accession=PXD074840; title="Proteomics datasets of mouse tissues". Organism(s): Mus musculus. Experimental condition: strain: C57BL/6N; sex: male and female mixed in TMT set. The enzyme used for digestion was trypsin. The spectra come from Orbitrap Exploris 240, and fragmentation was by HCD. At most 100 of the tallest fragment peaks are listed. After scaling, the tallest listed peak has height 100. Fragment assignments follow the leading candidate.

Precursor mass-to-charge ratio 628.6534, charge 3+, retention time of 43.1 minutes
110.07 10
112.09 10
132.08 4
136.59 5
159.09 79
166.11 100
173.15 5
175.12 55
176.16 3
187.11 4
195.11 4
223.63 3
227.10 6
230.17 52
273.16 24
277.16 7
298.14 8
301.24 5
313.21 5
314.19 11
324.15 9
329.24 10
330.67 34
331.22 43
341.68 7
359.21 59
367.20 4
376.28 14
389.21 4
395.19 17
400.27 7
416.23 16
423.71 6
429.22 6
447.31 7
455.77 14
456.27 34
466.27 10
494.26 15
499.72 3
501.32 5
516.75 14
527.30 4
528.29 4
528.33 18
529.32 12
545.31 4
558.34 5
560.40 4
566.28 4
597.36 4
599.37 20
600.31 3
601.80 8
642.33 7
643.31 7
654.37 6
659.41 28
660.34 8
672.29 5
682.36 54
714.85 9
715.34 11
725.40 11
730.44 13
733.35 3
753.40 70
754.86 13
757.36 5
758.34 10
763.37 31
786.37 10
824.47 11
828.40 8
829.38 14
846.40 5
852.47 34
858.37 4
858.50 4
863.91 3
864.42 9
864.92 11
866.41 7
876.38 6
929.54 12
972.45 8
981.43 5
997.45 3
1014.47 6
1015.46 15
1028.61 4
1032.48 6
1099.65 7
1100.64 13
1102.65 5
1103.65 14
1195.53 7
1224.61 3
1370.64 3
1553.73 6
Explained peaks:
- 112.09: imm. R-NH3
- 159.09: imm. W
- 166.11: y2++
- 175.12: y1
- 195.11: PP internal
- 223.63: y3++
- 227.10: PE internal
- 230.17: intact tag
- 273.16: y4++
- 298.14: PEA internal
- 313.21: y2-H2O
- 314.19: y2-NH3
- 324.15: PPE internal
- 330.67: y5++
- 331.22: y2
- 359.21: b1
- 395.19: PPEA internal
- 423.71: y7++
- 429.22: y3-NH3
- 456.27: b2
- 494.26: PPEAV internal
- 516.75: y8++
- 527.30: y4-H2O
- 528.29: y4-NH3
- 545.31: y4
- 566.28: y9++
- 601.80: y10++
- 642.33: y5-H2O
- 643.31: y5-NH3
- 654.37: a4
- 660.34: y5
- 682.36: b4
- 714.85: y12++
- 715.34: y12++ 13C
- 725.40: a5
- 753.40: b5
- 754.86: y13-NH3++
- 757.36: y6-H2O
- 758.34: y6-NH3
- 763.37: y13++
- 824.47: a6
- 828.40: y7-H2O
- 829.38: y7-NH3
- 846.40: y7
- 852.47: b6
- 1014.47: y8-H2O
- 1015.46: y8-NH3
- 1032.48: y8
- 1224.61: b9
- 1553.73: b12
Matches: {"[TMT6plex]-EPPEAVWADDVDRR": "secure"}
Mods: a TMT 6/10/11-plex tag on the N-terminus
Formula: C79[13C]4H127N22[15N]O27
Error: +0.4 ppm
Share of listed intensity explained: 71%
Bond coverage: 11 of 13
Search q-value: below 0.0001
Source protein: Pyruvate kinase PKLR (Pklr, P53657)
Location: 519-532
Species: Mus musculus
Measured neutral mass: 1882.938 Da
Another precursor seems to contribute: [TMT6plex]-VAQAPWK[TMT6plex] [z=2] - y1 376.28, b2 400.27, b3 528.33, b4 599.37, y3 659.41, y4 730.44, y5 858.50, y6 929.54